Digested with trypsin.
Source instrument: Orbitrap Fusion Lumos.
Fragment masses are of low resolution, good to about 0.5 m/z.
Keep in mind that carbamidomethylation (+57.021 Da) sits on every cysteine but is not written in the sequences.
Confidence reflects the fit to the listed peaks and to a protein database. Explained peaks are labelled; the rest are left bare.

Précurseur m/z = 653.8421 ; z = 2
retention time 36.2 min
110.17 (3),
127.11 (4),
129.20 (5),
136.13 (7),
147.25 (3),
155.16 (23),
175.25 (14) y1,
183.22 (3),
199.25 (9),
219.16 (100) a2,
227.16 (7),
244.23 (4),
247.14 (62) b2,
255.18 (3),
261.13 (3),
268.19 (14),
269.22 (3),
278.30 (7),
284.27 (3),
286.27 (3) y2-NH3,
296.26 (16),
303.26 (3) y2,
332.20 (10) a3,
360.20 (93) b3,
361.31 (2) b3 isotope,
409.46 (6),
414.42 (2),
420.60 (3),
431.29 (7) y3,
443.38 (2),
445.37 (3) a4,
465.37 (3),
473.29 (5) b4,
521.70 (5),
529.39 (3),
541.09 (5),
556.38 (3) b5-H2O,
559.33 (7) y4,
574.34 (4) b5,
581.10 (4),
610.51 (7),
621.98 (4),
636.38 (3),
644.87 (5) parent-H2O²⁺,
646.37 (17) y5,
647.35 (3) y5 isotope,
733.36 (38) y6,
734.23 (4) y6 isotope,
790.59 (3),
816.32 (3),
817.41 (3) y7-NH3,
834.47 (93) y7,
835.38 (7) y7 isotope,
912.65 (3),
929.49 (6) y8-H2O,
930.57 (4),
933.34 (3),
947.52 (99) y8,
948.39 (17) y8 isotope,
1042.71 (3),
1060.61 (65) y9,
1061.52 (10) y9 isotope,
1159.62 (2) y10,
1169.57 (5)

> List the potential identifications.
M[Oxidation]VILTSSQQQR (almost certain, 99%)

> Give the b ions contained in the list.
b2, b3, b4 and b5.

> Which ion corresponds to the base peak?
The ion a2 accounts for m/z 219.16: the first 2 residues (MV), charge 1+, minus CO.

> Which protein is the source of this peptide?
Peptidase M15 (SPN3US_0158, G5DEQ1), residues 49 to 59.

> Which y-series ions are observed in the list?
y1, y2, y3, y4, y5, y6, y7, y8, y9 and y10.